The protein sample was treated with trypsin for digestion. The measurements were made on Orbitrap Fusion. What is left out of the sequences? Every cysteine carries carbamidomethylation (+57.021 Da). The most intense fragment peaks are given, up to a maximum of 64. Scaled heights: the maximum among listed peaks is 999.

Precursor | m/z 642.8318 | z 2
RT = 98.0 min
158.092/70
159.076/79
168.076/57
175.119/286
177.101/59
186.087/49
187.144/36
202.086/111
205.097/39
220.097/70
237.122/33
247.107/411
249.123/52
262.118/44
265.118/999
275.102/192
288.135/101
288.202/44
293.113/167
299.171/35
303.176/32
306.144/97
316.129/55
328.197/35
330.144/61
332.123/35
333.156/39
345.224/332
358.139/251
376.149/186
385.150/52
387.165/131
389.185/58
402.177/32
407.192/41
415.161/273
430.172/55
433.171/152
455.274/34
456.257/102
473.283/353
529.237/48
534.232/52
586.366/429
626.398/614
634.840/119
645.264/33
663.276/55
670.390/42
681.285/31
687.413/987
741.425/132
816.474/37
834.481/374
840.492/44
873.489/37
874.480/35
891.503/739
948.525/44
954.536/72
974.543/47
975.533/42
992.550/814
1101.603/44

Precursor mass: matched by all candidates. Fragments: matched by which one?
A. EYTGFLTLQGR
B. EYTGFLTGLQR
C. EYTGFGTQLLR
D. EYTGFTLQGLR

Option: D; peptide: EYTGFTLQGLR.

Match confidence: 99%
Peak labels: 175.119 (y1), 288.202 (y2), 345.224 (y3), 473.283 (y4), 586.366 (y5), 687.413 (y6), 834.481 (y7), 891.503 (y8), 992.550 (y9), 293.113 (b2), 158.092 (y1-NH3), 328.197 (y3-NH3), 455.274 (y4-H2O), 456.257 (y4-NH3), 670.390 (y6-NH3), 816.474 (y7-H2O), 873.489 (y8-H2O), 874.480 (y8-NH3), 974.543 (y9-H2O), 975.533 (y9-NH3), 275.102 (b2-H2O), 376.149 (b3-H2O), 433.171 (b4-H2O), 681.285 (b6-H2O), 265.118 (a2), 159.076 (internal TG), 177.101 (internal GF-CO), 186.087 (internal QG), 205.097 (internal GF), 249.123 (internal FT), 288.135 (internal TGF-H2O), 299.171 (internal LQG), 306.144 (internal TGF), 407.192 (internal TGFT)